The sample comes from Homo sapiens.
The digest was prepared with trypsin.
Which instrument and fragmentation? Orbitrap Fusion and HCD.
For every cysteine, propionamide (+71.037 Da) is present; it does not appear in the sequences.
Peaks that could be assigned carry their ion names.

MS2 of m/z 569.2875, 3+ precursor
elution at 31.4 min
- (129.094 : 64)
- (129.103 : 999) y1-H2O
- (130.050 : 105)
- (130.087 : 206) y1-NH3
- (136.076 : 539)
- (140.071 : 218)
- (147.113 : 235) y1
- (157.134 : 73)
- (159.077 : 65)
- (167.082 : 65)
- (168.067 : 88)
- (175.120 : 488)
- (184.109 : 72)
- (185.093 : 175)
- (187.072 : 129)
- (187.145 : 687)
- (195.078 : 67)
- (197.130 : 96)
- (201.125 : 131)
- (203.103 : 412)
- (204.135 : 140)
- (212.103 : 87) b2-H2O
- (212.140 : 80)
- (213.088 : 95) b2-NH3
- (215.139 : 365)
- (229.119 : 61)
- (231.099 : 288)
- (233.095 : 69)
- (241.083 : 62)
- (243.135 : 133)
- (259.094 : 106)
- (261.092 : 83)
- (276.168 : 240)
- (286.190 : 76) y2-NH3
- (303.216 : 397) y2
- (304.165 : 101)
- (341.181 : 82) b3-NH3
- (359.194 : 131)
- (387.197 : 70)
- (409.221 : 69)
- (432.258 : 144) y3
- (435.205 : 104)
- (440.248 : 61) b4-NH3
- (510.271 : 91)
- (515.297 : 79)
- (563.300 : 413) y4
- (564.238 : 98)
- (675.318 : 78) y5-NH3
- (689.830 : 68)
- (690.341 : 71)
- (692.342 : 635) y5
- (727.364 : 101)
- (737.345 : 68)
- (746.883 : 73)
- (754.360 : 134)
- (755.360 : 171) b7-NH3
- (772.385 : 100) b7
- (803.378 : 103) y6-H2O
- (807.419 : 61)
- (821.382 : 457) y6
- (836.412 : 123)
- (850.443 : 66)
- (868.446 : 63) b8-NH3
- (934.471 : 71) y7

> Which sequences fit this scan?
QTKVEGELEEMERK, 99%